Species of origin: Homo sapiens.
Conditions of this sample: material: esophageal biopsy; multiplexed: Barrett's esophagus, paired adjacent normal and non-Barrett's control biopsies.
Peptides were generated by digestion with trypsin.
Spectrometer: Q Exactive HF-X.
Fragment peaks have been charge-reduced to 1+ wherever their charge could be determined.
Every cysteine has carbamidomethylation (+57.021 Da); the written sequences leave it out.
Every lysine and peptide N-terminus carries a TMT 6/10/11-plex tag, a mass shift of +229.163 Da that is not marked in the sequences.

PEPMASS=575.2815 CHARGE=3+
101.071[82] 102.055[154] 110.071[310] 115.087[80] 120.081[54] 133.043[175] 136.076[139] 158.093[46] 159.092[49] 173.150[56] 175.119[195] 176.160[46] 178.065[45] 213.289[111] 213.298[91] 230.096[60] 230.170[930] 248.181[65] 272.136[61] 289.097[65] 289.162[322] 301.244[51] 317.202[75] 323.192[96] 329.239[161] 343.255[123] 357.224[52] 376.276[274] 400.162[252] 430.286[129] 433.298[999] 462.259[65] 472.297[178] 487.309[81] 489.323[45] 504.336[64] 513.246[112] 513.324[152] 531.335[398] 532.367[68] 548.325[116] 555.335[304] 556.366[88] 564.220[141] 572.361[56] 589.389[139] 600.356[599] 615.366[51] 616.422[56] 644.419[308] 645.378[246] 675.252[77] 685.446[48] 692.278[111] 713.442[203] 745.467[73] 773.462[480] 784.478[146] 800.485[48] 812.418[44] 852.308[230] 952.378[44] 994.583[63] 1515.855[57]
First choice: SLTLEVCQCDNR - 0.99
Mods: only the fixed ones
Elemental formula: C66[13C]4H119N20[15N]O25S2
Theoretical neutral mass: 1722.8232 Da
Error: -0.3 ppm
From protein: Desmoglein-3 (DSG3, P32926)
Taxon: Homo sapiens
Precursor neutral mass: 1722.823 Da
Stretches of unproven order: C9-D10
Peaks accounted for:
101.071	Imm-Q
102.055	Imm-E
133.043	Imm-C(cam)
158.093	y1-NH3
175.119	y1
230.170	cleaved tag
272.136	y2-NH3
289.162	y2
317.202	b1
430.286	b2
513.324	b3-H2O
531.335	b3
564.220	y4
616.422	a4
644.419	b4
675.252	y5-NH3
692.278	y5
745.467	a5
773.462	b5
852.308	y6